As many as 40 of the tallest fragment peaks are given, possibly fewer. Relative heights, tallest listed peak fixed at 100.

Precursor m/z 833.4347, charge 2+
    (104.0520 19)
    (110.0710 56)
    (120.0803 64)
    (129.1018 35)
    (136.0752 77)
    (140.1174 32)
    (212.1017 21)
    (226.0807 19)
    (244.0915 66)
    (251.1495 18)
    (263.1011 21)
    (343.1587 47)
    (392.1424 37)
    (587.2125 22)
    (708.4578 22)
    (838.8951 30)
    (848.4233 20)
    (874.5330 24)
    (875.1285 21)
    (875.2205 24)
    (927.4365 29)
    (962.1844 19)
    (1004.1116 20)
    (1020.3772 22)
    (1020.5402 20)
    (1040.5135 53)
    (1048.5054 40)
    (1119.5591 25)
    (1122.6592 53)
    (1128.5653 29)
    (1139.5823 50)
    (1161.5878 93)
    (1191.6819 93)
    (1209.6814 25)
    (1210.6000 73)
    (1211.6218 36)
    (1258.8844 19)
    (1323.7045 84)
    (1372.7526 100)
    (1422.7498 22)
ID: ENVLAVIRNISYMSG
Match probability: 99%
PTMs: none
Elemental formula: C72H120N20O23S
Calculated mass: 1664.8556 Da
Intensity explained: 45%
From protein: Cochlin (COCH, Q5EA64)
Protein positions: 428-442
Explained peaks:
  104.0520 Imm-M
  136.0752 Imm-Y
  226.0807 b2-H2O
  244.0915 b2
  343.1587 b3
  927.4365 y8
  1040.5135 y9
  1122.6592 b10
  1139.5823 y10
  1191.6819 b11-H2O
  1209.6814 b11
  1323.7045 y12
  1372.7526 b12

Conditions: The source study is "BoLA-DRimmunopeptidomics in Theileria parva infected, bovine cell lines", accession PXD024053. Source organism: Bos taurus. Cell lysis, BoLA-I depletion then BoLA-DR immunoaffinity capture (ILA-21), acid elution, RP-HPLC fractionation with odd/even pooling; nanoLC-MS/MS on PepMap C18, HCD top20 on Orbitrap Fusion Lumos or Q Exactive HF-X. Digestion enzyme: none used.